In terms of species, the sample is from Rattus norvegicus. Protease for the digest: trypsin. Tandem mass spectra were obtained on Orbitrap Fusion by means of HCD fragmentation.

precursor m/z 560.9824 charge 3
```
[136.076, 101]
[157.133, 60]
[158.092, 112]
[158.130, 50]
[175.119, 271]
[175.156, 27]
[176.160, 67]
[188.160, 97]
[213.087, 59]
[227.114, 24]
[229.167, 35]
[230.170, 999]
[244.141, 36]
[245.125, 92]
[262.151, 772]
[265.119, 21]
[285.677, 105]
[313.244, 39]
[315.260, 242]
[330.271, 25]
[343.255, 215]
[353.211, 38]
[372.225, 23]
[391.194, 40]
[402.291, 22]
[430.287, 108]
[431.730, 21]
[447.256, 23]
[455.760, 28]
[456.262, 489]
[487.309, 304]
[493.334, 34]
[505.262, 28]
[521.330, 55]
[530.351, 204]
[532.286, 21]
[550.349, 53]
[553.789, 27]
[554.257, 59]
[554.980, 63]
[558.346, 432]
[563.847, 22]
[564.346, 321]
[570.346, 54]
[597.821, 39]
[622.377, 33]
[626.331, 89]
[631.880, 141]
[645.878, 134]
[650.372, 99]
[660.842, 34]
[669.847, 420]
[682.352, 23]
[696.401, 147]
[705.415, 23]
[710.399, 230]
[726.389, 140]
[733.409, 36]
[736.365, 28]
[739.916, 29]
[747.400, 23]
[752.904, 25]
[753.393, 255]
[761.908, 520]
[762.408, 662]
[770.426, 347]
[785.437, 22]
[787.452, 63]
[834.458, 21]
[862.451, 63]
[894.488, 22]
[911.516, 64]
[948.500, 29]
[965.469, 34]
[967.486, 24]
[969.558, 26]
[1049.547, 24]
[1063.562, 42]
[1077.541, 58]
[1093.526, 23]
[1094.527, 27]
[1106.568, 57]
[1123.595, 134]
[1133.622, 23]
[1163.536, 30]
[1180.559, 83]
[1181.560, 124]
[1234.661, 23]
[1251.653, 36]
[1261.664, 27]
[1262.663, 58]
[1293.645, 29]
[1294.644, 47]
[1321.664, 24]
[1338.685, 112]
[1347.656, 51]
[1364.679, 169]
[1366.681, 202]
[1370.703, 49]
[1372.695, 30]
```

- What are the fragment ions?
  Y immonium = 136.076 | y1-NH3 = 158.092 | y1 = 175.119 | int. PD = 213.087 | whole tag = 230.170 | y2-H2O = 244.141 | y2-NH3 = 245.125 | y2 = 262.151 | a1 = 315.260 | b1 = 343.255 | y3 = 391.194 | a2 = 402.291 | b2 = 430.287 | y5-H2O++ = 447.256 | y5++ = 456.262 | b3 = 487.309 | int. K[+229.1629]Y-CO = 493.334 | y6-NH3++ = 505.262 | int. K[+229.1629]Y = 521.330 | a4 = 530.351 | y7-NH3++ = 553.789 | y4 = 554.257 | precursor-H2O+++ = 554.980 | b4 = 558.346 | b7++ = 564.346 | int. PDK[+229.1629] = 570.346 | y8++ = 597.821 | y9++ = 626.331 | b8++ = 645.878 | int. K[+229.1629]YE = 650.372 | y10-H2O++ = 660.842 | y10++ = 669.847 | b9++ = 710.399 | int. PDK[+229.1629]Y = 733.409 | b6 = 770.426 | int. PDK[+229.1629]YE = 862.451 | y5-NH3 = 894.488 | y5 = 911.516 | y7-NH3 = 1106.568 | y7 = 1123.595 | y9 = 1251.653 | y10-NH3 = 1321.664 | y10 = 1338.685

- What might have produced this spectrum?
    [+229.1629]-ISGAPDK[+229.1629]YESR - high

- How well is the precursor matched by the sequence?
  m/z (calc) = 560.9822; error = +0.3 ppm.

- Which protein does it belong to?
  Rat myelin-associated glycoprotein (S-MAG) C-term (Q6LBV1), residues 146 to 156 (other genes whose proteins hold it: 1).

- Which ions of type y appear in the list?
  y1, y2, y3, y4, y5, y7, y8, y9 and y10.